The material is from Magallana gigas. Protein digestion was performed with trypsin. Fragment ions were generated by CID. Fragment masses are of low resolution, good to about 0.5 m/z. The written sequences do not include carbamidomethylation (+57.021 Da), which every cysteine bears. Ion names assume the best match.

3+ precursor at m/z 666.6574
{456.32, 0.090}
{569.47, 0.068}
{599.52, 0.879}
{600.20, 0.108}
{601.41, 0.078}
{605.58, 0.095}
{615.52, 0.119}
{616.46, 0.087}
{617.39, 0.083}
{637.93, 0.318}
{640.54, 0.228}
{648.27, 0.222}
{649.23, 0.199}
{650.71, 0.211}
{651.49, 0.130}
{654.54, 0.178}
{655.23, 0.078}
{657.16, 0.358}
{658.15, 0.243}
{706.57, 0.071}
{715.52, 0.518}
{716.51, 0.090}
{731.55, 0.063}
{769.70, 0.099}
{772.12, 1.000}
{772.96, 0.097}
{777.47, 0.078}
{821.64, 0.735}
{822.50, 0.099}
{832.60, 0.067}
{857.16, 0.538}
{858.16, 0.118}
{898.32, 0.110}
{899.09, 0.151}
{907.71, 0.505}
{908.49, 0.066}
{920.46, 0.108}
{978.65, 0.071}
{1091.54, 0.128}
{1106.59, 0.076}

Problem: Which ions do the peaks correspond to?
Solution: y10^2 = 615.52 | y11^2 = 650.71 | y12^2 = 715.52 | y13^2 = 772.12 | y14^2 = 821.64 | y15^2 = 857.16 | y16^2 = 907.71 | y16^3 = 605.58 | y17^3 = 637.93 | b5 = 456.32 | b6 = 569.47 | b16^2 = 832.60 | y16-18^2 = 898.32

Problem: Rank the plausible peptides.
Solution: SPTAVLEALEETVGHECR (0.99)

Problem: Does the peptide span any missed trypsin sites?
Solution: No missed cleavages.

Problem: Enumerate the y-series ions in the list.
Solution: y10, y11, y12, y13, y14, y15, y16 and y17.

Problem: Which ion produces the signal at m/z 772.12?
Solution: The peak at m/z 772.12 is y13^2: the last 13 residues (LEALEETVGHECR), charge 2+.